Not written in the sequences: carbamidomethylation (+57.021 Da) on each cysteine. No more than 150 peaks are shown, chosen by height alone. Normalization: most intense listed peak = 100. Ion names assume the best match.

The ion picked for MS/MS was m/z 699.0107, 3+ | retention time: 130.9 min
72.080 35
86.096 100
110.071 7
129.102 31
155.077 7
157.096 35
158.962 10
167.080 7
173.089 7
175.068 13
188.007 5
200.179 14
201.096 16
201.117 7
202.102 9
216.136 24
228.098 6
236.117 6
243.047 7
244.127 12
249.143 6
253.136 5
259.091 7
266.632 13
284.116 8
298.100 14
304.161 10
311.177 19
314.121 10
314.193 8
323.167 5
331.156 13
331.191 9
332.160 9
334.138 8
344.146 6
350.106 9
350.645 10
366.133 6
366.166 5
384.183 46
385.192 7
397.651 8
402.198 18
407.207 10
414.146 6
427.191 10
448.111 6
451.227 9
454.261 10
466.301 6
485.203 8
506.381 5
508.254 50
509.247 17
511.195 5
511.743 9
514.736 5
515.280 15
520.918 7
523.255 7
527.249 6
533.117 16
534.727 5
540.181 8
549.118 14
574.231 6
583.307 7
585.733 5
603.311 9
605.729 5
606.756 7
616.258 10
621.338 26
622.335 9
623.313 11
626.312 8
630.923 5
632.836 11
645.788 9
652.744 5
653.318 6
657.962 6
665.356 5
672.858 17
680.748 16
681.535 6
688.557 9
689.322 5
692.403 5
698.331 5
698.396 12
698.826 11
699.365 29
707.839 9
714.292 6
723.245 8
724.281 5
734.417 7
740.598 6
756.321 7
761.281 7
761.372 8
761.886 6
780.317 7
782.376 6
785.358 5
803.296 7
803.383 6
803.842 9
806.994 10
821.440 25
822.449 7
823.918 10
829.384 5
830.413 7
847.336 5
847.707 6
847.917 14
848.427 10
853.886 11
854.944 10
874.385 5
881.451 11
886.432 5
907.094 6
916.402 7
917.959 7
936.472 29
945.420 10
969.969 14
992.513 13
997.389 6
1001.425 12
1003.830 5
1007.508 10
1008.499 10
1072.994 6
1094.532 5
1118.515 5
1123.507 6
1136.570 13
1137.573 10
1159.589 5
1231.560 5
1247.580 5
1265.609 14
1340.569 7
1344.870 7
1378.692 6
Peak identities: Imm-L/I (86.096), y4 (508.254), b4-18 (384.183), b1 (157.096), a1 (129.102), y8 (936.472), y5 (621.338), y7 (821.440), a2 (216.136), y5^2 (311.177), b4 (402.198), b5 (515.280), y18^2 (969.969), y11 (1265.609), b3 (331.156), y10 (1136.570), b2 (244.127), y9 (1007.508), y2 (304.161), y10+i (1137.573), y5-18 (603.311), y3 (451.227), internal-GFE (334.138), internal-EE (259.091), b8 (830.413), y6 (734.417), y7+i (822.449), y14-17^2 (782.376), y12 (1378.692), y11-18 (1247.580)
Putative peptide: (+43.01)-LSSALSDLEEADSLIGFER
How sure: 0.90
Modifications: carbamylation on the N-terminus
Formula: C89H143N23O35
Calculated mass: 2094.0117 Da
Intensity explained: 37%
Backbone bonds with an ion: 16 of 18
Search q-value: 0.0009
Species: Haloferax mediterranei
Precursor neutral mass: 2094.010 Da
Residues the ladder does not order: S6-D7, E18-R19

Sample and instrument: Derived from Haloferax mediterranei ATCC 33500. Sample details: strain: R-4 (ATCC 33500); material: membrane fraction (detergent micelles); genotype: wild type; treatment: anaerobic with 50 mM nitrate (denitrifying); time: 6 days anaerobic incubation; medium: 20% salt water with 0.5% yeast extract; extract: Triton X-100 solubilised membrane proteins; method: reversed-phase peptide LC, positive ESI QTOF, Auto MS/MS. Digest: trypsin. The technique used to fragment the peptides was CID.